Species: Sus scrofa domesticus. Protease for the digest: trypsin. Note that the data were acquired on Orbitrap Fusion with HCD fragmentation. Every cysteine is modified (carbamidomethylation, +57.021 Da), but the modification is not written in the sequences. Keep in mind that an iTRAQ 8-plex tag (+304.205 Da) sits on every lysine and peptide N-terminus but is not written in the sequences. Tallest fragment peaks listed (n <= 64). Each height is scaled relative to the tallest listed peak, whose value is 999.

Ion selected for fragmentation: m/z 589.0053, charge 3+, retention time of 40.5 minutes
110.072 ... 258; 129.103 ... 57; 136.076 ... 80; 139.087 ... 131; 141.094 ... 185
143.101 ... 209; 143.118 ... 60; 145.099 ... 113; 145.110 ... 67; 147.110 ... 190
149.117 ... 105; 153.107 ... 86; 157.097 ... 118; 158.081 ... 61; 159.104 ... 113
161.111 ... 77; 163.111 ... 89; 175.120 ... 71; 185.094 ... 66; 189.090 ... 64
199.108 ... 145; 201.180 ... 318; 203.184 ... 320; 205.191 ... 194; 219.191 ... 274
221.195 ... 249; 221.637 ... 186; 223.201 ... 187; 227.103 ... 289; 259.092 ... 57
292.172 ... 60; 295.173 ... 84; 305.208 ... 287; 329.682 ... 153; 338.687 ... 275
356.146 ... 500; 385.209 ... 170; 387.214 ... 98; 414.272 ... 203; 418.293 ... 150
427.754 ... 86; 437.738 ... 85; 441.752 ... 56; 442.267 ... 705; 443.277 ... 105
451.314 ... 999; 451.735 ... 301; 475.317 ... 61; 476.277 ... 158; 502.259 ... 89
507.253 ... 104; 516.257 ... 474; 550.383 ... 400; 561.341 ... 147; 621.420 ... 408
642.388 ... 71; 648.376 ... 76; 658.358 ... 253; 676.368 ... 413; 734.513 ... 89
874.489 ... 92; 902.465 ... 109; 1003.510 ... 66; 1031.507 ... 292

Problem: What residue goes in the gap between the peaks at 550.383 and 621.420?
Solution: The peaks are 71.037 apart, matching alanine (A) with residue mass 71.037.

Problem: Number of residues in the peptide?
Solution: It has 10 residues.

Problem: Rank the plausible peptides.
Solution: HFSPEEIAVK
Match confidence: 0.99

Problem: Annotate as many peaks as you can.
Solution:
451.314	y1
442.267	b1
356.146	int(PEE)
516.257	b6 2+
676.368	b3
621.420	y3
550.383	y2
451.735	b5 2+
1031.507	b6
227.103	int(PE)
338.687	b3 2+
110.072	imm H
658.358	b3-H2O
414.272	a1
221.637	b1 2+
329.682	b3-H2O 2+
561.341	a2
199.108	int(PE-CO)
902.465	b5
507.253	b6-H2O 2+
387.214	b4 2+
734.513	y4
295.173	b2 2+
648.376	a3
1003.510	a6
259.092	int(EE)

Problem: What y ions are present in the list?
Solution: y1, y2, y3 and y4.

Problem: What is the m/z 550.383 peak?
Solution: m/z 550.383 represents y2, namely the last 2 residues (VK), charge 1+.

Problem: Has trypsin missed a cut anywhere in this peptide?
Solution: No, none.